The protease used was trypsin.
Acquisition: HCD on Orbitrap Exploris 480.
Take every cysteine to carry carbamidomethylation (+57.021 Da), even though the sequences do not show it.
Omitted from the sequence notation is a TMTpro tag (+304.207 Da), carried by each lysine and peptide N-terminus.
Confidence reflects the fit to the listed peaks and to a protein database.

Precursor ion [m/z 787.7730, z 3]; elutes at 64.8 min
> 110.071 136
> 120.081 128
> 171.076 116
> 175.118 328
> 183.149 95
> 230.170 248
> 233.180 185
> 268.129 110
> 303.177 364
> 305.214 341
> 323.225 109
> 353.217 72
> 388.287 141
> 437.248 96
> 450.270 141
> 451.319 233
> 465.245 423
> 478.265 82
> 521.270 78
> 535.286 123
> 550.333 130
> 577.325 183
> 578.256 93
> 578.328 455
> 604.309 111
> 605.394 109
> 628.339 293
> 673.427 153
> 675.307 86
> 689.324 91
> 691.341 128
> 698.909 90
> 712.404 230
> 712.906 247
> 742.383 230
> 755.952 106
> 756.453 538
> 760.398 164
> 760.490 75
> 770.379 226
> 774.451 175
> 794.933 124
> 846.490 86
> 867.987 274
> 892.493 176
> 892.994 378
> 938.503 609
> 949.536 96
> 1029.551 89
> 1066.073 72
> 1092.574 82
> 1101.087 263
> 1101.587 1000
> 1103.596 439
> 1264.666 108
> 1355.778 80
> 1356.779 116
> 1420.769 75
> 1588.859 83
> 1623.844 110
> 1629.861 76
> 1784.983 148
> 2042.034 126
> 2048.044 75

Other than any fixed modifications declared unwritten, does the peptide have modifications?
No reportable modification.

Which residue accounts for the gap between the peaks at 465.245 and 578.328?
The match is leucine or isoleucine (L/I): gap 113.083, residue mass 113.084.

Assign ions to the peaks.
938.50,y8+
578.33,b2+
465.25,b1+
303.18,y2+
305.21,whole tag
175.12,y1+
628.34,y5+
712.91,b7++ isotope
742.38,y6+
712.40,b7++
892.49,y13++
774.45,b4+
550.33,a2+
437.25,a1+

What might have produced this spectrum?
CLPVCGKPVNPVEQR
Confidence in the match: 99%